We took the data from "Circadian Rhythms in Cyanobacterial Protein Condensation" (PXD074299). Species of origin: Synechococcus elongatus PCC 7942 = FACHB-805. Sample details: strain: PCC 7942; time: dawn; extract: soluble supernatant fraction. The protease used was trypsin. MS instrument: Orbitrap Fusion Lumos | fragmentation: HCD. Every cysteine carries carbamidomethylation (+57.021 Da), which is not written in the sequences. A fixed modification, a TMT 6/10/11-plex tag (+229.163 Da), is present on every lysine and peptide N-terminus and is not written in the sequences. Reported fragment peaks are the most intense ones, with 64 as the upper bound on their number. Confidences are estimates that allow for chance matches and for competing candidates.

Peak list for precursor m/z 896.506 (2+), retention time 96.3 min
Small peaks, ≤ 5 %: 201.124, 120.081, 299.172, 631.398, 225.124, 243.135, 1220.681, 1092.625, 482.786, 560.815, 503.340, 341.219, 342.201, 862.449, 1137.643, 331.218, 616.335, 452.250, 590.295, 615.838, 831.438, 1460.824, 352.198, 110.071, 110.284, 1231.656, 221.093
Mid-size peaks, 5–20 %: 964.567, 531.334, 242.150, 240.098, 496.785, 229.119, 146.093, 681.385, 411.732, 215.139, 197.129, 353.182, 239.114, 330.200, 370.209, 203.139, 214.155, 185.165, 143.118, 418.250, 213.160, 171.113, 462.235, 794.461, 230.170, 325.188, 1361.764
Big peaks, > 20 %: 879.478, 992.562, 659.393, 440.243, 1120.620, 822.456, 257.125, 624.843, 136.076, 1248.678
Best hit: TSLQYGIQQLVEIA
Certainty: almost certain, 99%
Modified residues: only the fixed ones | Theoretical neutral mass: 1790.9981 Da | Cleavages seen: 12 of 13 | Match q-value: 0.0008 | Observed mass: 1790.997 Da | Specificity: one end was not made by the enzyme | Order taken from the database: I13-A14
Peak annotations:
ion	m/z
y2	203.139
b1	331.218
b2	418.250
b3	531.334
b4	659.393
b5	822.456
b6	879.478
b7	992.562
b8	1120.620
b9	1248.678
b10	1361.764
b11	1460.824
b6-NH3	862.449
b9-NH3	1231.656
a3	503.340
a4	631.398
a5	794.461
a7	964.567
a8	1092.625
a9	1220.681
GI-CO internal	143.118
GI internal	171.113
LV-CO internal	185.165
SL internal	201.124
LV internal	213.160
LQ-CO internal	214.155
EI-CO internal	215.139
YG internal	221.093
EI-H2O internal	225.124
VE internal	229.119
LQ internal	242.150
EI internal	243.135
QQ internal	257.125
GIQ internal	299.172
QLV internal	341.219
LVE internal	342.201
IQQ internal	370.209
LQYG internal	462.235
immonium Y	136.076
intact tag	230.170